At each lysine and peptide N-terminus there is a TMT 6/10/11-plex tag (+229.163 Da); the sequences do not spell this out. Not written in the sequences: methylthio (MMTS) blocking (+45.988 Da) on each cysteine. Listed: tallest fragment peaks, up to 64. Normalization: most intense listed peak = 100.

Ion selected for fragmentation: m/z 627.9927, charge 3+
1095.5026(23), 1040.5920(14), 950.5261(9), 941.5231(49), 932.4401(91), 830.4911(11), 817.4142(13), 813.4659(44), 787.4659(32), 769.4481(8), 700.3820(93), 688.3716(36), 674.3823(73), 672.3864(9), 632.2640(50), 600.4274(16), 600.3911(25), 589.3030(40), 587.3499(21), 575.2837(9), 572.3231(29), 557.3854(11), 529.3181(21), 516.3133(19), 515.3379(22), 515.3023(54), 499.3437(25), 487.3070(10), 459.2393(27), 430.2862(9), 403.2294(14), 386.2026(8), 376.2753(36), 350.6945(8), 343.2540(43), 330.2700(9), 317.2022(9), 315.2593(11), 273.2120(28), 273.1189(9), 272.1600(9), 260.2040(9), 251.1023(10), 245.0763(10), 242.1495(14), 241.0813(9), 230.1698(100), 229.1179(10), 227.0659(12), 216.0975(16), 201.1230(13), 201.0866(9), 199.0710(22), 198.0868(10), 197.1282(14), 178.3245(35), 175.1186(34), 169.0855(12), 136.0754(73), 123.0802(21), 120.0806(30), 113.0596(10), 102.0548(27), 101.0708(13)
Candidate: LPCVEDYLSAILN(deam)R, high, 99%
From protein: Albumin (Alb, P07724); Protein positions: 470-483; Species: Mus musculus; Measured neutral mass: 1880.956 Da; Residues whose order the peaks leave open: P2-C3, L12-N13
Ion assignments: y(1) +R 175.1186, y(3) +LN(deam) 403.2294, y(4) +I 516.3133, y(5) +A 587.3499, y(6) +S 674.3823, y(7) +L 787.4659, y(8) +Y 950.5261, b(1) +L 343.2540, b(3) +PC 589.3030, b(4) +V 688.3716, b(5) +E 817.4142, b(6) +D 932.4401, b(7) +Y 1095.5026, y(2)-NH3 273.1189, y(3)-NH3 386.2026, y(7)-H2O 769.4481, a(1) 315.2593, int(LSA) 272.1600, E immonium 102.0548, Y immonium 136.0754, whole tag 230.1698

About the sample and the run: Sample species: Mus musculus. Sample conditions: strain: C57BL/6J; material: quadriceps muscle; extract: TiO2 phosphopeptide enrichment (acetyl-lysine flow-through); sex: female; mixed groups: young, aged, aged + Corylin, pooled reference. The protein sample was treated with trypsin for digestion. Mass spectrometer: Orbitrap Fusion Lumos.